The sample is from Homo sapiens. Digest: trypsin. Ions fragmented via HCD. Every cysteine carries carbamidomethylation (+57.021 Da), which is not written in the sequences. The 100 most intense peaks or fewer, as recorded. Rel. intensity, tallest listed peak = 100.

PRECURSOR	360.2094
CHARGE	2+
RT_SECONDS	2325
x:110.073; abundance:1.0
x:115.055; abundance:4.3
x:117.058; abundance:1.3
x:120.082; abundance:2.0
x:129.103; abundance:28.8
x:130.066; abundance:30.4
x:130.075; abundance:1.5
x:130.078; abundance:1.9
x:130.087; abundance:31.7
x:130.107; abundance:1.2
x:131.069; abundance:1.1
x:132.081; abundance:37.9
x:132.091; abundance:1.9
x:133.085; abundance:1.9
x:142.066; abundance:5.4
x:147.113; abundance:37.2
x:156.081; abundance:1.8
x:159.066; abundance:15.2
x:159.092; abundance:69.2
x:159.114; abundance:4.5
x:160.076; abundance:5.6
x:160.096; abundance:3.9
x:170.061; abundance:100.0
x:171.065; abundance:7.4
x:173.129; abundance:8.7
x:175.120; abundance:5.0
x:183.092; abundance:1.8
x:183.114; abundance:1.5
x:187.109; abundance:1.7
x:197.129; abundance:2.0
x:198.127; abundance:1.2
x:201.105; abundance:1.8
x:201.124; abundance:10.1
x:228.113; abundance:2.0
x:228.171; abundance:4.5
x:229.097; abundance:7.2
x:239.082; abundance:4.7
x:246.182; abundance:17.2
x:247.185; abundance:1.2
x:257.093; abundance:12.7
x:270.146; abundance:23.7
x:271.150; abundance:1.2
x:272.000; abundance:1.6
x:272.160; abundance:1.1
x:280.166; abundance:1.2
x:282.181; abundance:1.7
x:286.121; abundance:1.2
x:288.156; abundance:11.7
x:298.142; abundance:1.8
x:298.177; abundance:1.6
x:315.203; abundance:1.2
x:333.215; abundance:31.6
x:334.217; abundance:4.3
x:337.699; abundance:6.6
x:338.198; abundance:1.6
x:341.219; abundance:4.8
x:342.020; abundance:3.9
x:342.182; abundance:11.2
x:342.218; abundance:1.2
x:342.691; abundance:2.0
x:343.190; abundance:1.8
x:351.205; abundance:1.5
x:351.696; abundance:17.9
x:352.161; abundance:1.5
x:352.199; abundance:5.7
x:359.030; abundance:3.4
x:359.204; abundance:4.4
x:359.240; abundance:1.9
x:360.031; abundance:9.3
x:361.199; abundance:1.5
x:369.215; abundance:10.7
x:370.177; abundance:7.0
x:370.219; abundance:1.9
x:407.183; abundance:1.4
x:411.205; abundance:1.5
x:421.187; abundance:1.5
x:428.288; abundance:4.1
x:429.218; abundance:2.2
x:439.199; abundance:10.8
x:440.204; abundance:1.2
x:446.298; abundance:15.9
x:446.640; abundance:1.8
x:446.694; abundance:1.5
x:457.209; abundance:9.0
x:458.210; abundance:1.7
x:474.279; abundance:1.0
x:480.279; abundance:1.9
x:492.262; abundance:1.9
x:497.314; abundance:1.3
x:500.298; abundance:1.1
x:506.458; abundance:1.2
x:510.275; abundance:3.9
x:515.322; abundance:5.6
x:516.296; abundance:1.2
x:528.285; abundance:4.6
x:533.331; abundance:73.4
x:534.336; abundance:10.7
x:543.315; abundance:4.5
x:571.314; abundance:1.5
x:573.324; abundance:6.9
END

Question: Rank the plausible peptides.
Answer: WSLSVK
Est. probability: 99%
Other candidates: none found

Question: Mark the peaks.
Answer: 533.331 y5 | 159.092 immonium W | 147.113 y1 | 130.087 y1-NH3 | 333.215 y3 | 129.103 y1-H2O | 270.146 internal SLS-H2O | 351.696 precursor-NH3^2 | 246.182 y2 | 446.298 y4 | 288.156 internal SLS | 534.336 y5 M+1 | 352.199 precursor-NH3^2 M+1 | 515.322 y5-H2O | 228.171 y2-H2O | 334.217 y3 M+1 | 428.288 y4-H2O | 160.096 immonium W M+1 | 351.205 precursor-H2O^2 | 315.203 y3-H2O | 271.150 internal SLS-H2O M+1 | 247.185 y2 M+1

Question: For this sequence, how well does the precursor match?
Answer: The calculated m/z is 360.2080, so the error is +4.0 ppm.

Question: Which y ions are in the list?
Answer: y1, y2, y3, y4 and y5.

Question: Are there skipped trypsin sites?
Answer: No missed sites.

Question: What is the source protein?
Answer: Gamma-glutamyl hydrolase (GGH, Q92820), residues 197 to 202.